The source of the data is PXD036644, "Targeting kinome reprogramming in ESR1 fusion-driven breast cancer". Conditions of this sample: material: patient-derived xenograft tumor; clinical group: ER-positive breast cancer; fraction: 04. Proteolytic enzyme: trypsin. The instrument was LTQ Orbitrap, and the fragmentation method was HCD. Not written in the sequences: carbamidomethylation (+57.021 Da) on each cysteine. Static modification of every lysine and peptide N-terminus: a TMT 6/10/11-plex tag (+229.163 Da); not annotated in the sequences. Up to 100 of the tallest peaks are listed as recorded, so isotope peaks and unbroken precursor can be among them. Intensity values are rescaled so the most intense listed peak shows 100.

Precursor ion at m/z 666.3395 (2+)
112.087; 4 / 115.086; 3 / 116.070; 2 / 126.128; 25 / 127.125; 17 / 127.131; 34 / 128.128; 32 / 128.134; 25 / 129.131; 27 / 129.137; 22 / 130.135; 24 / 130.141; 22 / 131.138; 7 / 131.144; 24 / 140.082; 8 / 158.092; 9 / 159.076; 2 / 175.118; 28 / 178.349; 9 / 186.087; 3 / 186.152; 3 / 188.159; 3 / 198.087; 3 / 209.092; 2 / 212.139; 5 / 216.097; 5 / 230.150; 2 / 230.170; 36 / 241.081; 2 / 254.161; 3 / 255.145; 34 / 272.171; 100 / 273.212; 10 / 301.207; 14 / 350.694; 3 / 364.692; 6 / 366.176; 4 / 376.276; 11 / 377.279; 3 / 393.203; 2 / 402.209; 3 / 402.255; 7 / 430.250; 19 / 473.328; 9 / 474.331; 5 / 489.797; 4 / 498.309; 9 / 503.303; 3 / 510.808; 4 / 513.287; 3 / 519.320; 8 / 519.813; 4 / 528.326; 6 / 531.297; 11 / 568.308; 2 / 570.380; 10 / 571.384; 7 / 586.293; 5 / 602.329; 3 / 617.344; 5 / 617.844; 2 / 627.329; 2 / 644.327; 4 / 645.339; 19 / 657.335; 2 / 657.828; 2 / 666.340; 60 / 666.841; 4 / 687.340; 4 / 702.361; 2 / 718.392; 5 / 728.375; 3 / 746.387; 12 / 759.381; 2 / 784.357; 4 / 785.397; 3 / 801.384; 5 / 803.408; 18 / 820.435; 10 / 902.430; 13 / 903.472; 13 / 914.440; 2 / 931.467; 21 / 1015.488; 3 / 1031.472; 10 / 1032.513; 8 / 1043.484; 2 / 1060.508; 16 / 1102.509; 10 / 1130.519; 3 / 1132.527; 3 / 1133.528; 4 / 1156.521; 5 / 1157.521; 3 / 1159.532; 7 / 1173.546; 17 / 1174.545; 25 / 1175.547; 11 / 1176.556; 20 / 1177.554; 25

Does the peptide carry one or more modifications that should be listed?
No, there is none to report.

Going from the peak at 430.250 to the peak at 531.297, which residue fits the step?
The residue mass of threonine (T) is 101.048, which matches the gap of 101.047.

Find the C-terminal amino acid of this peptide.
Arginine (R)

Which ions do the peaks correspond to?
y1 +R: 175.118
y2 +P: 272.171
y5 +GQE: 586.293
y6 +T: 687.340
y7 +N: 801.384
y8 +T: 902.430
y9 +E: 1031.472
b1 +A: 301.207
b2 +E: 430.250
b3 +T: 531.297
b4 +N: 645.339
b5 +T: 746.387
b6 +G: 803.408
b7 +Q: 931.467
b8 +E: 1060.508
y1-NH3: 158.092
y2-H2O: 254.161
y2-NH3: 255.145
y7-NH3: 784.357
b3-H2O: 513.287
b4-H2O: 627.329
b5-H2O: 728.375
b6-H2O: 785.397
b7-NH3: 914.440
b8-NH3: 1043.484
a1: 273.212
a2: 402.255
a3: 503.303
a4: 617.344
a5: 718.392
a7: 903.472
a8: 1032.513
parent-H2O^2: 657.335
parent-NH3^2: 657.828
parent^2: 666.340
internal TG: 159.076
internal GQ: 186.087
internal TN-H2O: 198.087
internal TN: 216.097
immonium R-NH3: 112.087
tag ion: 230.170
tag reporter: 126.128
tag reporter: 127.125
tag reporter: 127.131
tag reporter: 128.128
tag reporter: 128.134
tag reporter: 129.131
tag reporter: 129.137
tag reporter: 130.135
tag reporter: 130.141
tag reporter: 131.138
tag reporter: 131.144
parent^2+i: 666.841

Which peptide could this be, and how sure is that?
AETNTGQEPR [99%]

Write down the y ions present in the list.
y1, y2, y5, y6, y7, y8 and y9.

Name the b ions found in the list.
b1, b2, b3, b4, b5, b6, b7 and b8.

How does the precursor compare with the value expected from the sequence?
The calculated m/z is 666.3413, so the error is -2.7 ppm.

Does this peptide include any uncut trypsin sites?
None were missed.